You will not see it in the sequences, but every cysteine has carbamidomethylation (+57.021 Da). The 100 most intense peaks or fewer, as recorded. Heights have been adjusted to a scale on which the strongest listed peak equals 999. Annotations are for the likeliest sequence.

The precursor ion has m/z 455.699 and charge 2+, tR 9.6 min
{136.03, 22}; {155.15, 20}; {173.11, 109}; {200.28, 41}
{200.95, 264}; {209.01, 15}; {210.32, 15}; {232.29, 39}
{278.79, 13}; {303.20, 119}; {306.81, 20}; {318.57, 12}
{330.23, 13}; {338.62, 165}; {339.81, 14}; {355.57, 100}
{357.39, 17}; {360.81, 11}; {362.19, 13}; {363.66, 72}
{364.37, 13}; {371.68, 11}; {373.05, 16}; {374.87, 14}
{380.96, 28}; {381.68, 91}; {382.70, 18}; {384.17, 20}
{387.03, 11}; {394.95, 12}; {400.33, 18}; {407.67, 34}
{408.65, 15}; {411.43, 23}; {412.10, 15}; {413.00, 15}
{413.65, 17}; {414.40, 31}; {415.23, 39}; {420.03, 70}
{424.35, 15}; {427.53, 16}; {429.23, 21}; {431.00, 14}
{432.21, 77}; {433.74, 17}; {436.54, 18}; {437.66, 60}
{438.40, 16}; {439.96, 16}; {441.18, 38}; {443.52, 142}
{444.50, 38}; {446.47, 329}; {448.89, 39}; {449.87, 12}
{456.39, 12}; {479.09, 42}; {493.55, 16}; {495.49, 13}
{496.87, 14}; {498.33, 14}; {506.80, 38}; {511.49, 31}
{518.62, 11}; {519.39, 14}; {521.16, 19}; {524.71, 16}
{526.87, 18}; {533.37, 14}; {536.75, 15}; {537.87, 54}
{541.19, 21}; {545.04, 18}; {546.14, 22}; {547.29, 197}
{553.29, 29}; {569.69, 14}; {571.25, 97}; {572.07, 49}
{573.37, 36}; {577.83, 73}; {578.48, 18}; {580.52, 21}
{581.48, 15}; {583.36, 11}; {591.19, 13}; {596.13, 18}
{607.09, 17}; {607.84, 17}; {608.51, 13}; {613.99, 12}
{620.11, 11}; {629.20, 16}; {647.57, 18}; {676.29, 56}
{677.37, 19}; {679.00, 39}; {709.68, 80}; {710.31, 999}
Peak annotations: y2 +GR = 232.29, y3 +A = 303.20, y4 +E = 432.21, y5 +D = 547.29, y6 +Y = 710.31, y6²⁺ = 355.57, b2 +AE = 200.95, b4 +YD = 479.09, y4-NH3 = 415.23, a2 = 173.11, precursor-H2O²⁺ = 446.47, imm(Y) = 136.03
Best match: AEYDEAGR, 0.99
Formula: C37H55N11O16; Backbone bonds with an ion: 5 of 7; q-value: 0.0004; Protein: trans-2-enoyl-CoA reductase (NAD(+)) (C8U37_11826, A0A2T5IEH6)

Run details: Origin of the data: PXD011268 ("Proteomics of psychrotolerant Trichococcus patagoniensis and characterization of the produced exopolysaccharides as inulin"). Sample: Trichococcus patagoniensis. Sample details: strain: DSM 18806T; material: cells; treatment: growth at 30 °C; extract: French press lysate, in-gel tryptic digest; fraction: gel slice b. Protease: trypsin. For these measurements the instrument was LTQ Orbitrap and fragmentation was done by CID. MS2 resolution: low (0.5 m/z tolerance).